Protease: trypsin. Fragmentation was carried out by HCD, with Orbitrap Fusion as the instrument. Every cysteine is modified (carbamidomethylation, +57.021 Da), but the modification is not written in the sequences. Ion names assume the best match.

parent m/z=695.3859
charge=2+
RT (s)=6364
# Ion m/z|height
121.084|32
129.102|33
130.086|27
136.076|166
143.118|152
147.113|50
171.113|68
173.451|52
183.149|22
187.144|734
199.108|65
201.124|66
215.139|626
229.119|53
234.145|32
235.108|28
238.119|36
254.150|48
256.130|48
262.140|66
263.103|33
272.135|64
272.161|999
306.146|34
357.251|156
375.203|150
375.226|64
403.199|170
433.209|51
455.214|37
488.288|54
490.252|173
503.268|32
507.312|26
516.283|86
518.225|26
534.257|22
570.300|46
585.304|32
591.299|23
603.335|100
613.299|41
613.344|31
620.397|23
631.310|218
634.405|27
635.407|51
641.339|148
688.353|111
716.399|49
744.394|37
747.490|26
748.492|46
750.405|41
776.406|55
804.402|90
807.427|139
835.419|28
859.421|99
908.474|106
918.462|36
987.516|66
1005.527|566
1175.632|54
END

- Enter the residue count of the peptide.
  Residue count: 13.

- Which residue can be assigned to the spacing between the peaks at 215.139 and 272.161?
  The peaks are 57.022 apart, matching glycine (G) with residue mass 57.021.

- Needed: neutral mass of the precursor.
  Take the m/z, subtract 1.00728, multiply what remains by 2, and you get 1388.757 Da.

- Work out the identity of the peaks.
  147.113 -> y1 +K; 262.140 -> y2 +D; 375.226 -> y3 +L; 490.252 -> y4 +D; 603.335 -> y5 +I; 750.405 -> y6 +F; 807.427 -> y7 +G; 908.474 -> y8 +T; 1005.527 -> y9 +P; 503.268 -> y9^2+; 1175.632 -> y11 +GI; 215.139 -> b2 +TL; 272.161 -> b3 +G; 129.102 -> y1-18; 130.086 -> y1-17; 987.516 -> y9-18; 254.150 -> b3-18; 187.144 -> a2; 143.118 -> int(LG-28); 171.113 -> int(LG); 199.108 -> int(PT); 201.124 -> int(ID-28); 229.119 -> int(ID); 238.119 -> int(PTG-18); 256.130 -> int(PTG); 306.146 -> int(TGF); 403.199 -> int(PTGF); 433.209 -> int(GFID); 516.283 -> int(PTGFI); 631.310 -> int(PTGFID)

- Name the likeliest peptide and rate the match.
  - TLGIPTGFIDLDK	99%
Looks chimeric with: RDGGAIAYLGNYFPLEDSK/3 at m/z 696.01, with 234.145 -> y2; 272.135 -> b2; 570.300 -> b6; 591.299 -> y5; 641.339 -> b7; 688.353 -> y6; 804.402 -> b8; 835.419 -> y7